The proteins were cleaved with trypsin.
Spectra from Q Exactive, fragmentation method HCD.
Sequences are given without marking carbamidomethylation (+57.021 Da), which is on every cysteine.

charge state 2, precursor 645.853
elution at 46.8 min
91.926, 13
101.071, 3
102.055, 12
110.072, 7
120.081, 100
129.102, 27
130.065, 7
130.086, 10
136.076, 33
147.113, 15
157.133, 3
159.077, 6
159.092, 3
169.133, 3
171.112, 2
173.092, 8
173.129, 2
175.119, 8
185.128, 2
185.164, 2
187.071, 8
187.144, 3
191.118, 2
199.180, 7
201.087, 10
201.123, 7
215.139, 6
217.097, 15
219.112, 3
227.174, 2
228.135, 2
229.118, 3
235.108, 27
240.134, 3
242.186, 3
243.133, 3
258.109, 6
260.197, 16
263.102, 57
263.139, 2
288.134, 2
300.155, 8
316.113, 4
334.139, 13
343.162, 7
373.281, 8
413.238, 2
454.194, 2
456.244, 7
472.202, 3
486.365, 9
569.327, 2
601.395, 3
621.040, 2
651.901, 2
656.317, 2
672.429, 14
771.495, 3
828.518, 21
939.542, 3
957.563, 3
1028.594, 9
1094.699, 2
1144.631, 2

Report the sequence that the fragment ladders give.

With a charge of 2+, the precursor at m/z 645.853 amounts to 1289.691 Da as a neutral molecule.

y fragments, read from the C-terminus, starting with one water and one proton (19.018):
y1 147.113: +128.095 = K
y2 260.197: +113.084 = L/I
y3 373.281: +113.084 = L/I
y4 486.365: +113.084 = L/I
y5 601.395: +115.030 = D
y6 672.429: +71.034 = A
y7 771.495: +99.066 = V
y8 828.518: +57.023 = G
y9 957.563: +129.045 = E
y10 1028.594: +71.031 = A
Intact peptide (MH+) less the final y ion: 262.10 = perhaps D + F (order unknown)

From a start of one proton (1.007), the b ions read from the N-terminal end:
b2 263.102: +262.095 = perhaps D + F, or M + M (order unknown)
b3 334.139: +71.037 = A

Result: [gap 262.095]AEGVADLLLK, incomplete where a mass is shown. Leu and Ile weigh the same, so both are written L.

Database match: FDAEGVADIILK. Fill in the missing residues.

FD accounts for the 262.095 gap (calc. 262.095).
Calculated mass 1289.687 Da; observed 1289.691 Da.

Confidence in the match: high
Assignments: 147.113: y1, 260.197: y2, 373.281: y3, 486.365: y4, 601.395: y5, 672.429: y6, 771.495: y7, 828.518: y8, 957.563: y9, 1028.594: y10, 263.102: b2, 334.139: b3, 129.102: y1-18, 130.086: y1-17, 242.186: y2-18, 939.542: y9-18, 235.108: a2, 159.077: internal-DA-28, 171.112: internal-VA, 173.092: internal-AE-28, 187.071: internal-DA, 199.180: internal-II-28, 201.087: internal-AE, 201.123: internal-DI-28, 227.174: internal-II, 228.135: internal-GVA, 229.118: internal-DI, 258.109: internal-AEG, 300.155: internal-ADI, 316.113: internal-DAE, 343.162: internal-GVAD, 413.238: internal-ADII, 102.055: imm. E, 120.081: imm. F